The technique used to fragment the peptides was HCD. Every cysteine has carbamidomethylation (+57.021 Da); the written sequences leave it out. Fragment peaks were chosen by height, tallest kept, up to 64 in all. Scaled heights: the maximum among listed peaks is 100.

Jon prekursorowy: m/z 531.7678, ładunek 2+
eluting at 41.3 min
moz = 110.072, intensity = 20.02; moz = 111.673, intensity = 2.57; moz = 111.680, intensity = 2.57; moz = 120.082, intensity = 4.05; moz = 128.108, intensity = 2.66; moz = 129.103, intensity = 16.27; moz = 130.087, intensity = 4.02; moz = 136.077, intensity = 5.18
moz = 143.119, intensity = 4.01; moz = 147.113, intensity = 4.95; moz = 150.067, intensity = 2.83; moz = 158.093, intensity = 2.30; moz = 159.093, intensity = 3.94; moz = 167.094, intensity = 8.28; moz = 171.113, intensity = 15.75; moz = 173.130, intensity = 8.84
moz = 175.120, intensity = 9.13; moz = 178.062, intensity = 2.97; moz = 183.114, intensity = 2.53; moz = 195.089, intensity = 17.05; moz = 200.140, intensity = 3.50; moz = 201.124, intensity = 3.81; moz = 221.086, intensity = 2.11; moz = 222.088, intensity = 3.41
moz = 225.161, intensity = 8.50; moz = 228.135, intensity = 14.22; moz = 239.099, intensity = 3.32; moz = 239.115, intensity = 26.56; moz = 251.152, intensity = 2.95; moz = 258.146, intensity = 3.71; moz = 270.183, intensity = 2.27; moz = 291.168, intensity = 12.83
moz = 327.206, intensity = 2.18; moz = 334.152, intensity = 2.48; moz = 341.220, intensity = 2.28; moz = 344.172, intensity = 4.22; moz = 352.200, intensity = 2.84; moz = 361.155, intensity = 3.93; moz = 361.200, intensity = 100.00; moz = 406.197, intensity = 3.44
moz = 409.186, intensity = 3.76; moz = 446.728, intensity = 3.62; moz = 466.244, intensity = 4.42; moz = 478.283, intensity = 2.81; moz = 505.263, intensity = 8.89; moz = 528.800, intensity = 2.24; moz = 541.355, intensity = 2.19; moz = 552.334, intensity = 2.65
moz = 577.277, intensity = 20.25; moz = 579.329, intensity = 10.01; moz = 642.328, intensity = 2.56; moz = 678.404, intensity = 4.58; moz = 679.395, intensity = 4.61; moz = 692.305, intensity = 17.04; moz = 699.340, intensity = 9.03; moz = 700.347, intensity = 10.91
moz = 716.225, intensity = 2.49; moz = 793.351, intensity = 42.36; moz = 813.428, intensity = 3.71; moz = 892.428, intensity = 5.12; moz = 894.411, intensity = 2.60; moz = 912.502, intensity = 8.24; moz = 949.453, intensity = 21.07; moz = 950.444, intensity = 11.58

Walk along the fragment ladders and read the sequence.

Precursor: m/z 531.7678; charge: 2+; neutral mass: 1061.521 Da.

y ions read from the C-terminal end; the starting point is water plus a proton (19.018):
y1 175.120: +156.102 = R
y2 361.200: +186.080 = W
y4 577.277: +216.077 = tentatively D + T, or E + S, order unknown
y5 692.305: +115.028 = D
y6 793.351: +101.046 = T
y7 892.428: +99.077 = V
y8 949.453: +57.025 = G
Step from the final y ion to the whole peptide (MH+): 113.08 = L/I

The b-ion series, read from the N-terminus, with a start of 1.007 (one proton):
b2 171.113: +170.106 = tentatively A + V, or G + L/I, order unknown
b3 270.183: +99.070 = V

From these steps alone: LGVTD<gap 216.077>WR. Any L could be I.

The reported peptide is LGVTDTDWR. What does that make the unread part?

TD accounts for the 216.077 gap (calc. 216.075).
The peptide's calculated mass is 1061.514 Da.

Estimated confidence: 99%
Peak identities:
| m/z | ion |
|---|---|
| 175.120 | y1+ +R |
| 361.200 | y2+ +W |
| 577.277 | y4+ +TD |
| 692.305 | y5+ +D |
| 793.351 | y6+ +T |
| 892.428 | y7+ +V |
| 949.453 | y8+ +G |
| 171.113 | b2+ +LG |
| 270.183 | b3+ +V |
| 158.093 | y1-NH3+ |
| 344.172 | y2-NH3+ |
| 143.119 | a2+ |
| 173.130 | int(VT-CO) |
| 183.114 | int(VT-H2O) |
| 201.124 | int(VT) |
| 258.146 | int(GVT) |
| 159.093 | W immonium |